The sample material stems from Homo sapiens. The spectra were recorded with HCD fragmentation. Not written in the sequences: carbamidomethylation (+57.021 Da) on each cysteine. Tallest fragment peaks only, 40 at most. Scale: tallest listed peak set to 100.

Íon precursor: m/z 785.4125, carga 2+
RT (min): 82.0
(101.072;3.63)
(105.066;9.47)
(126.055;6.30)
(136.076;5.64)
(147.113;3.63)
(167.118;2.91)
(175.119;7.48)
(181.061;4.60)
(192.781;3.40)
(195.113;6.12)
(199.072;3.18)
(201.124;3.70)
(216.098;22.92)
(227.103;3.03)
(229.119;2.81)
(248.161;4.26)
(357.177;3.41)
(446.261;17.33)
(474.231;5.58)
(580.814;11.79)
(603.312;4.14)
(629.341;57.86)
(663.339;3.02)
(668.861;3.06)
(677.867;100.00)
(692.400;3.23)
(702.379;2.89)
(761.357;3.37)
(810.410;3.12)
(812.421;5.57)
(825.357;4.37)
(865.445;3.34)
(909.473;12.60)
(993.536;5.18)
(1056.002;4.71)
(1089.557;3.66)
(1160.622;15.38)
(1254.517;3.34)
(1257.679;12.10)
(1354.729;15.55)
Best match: SQPPPQ[Deamidated]EIFVPTTK
Certainty: 99%
PTMs: deamidation on Q6 | Molecular formula: C72H112N16O23 | Precursor error: +1.2 ppm | Organism: Homo sapiens | Measured neutral mass: 1568.810 Da
Assignments:
(101.072;3.63) imm Q
(105.066;9.47) ?
(126.055;6.30) ?
(136.076;5.64) ?
(147.113;3.63) y1
(167.118;2.91) int. PP-CO
(175.119;7.48) ?
(181.061;4.60) ?
(192.781;3.40) ?
(195.113;6.12) int. PP
(199.072;3.18) b2-NH3
(201.124;3.70) ?
(216.098;22.92) b2
(227.103;3.03) int. PQ[Deamidated]
(229.119;2.81) ?
(248.161;4.26) y2
(357.177;3.41) ?
(446.261;17.33) y4
(474.231;5.58) ?
(580.814;11.79) y10++
(603.312;4.14) ?
(629.341;57.86) y11++
(663.339;3.02) int. PPPQ[Deamidated]EI
(668.861;3.06) y12-H2O++
(677.867;100.00) y12++
(692.400;3.23) y6
(702.379;2.89) ?
(761.357;3.37) ?
(810.410;3.12) ?
(812.421;5.57) ?
(825.357;4.37) ?
(865.445;3.34) ?
(909.473;12.60) ?
(993.536;5.18) ?
(1056.002;4.71) ?
(1089.557;3.66) ?
(1160.622;15.38) y10
(1254.517;3.34) ?
(1257.679;12.10) y11
(1354.729;15.55) y12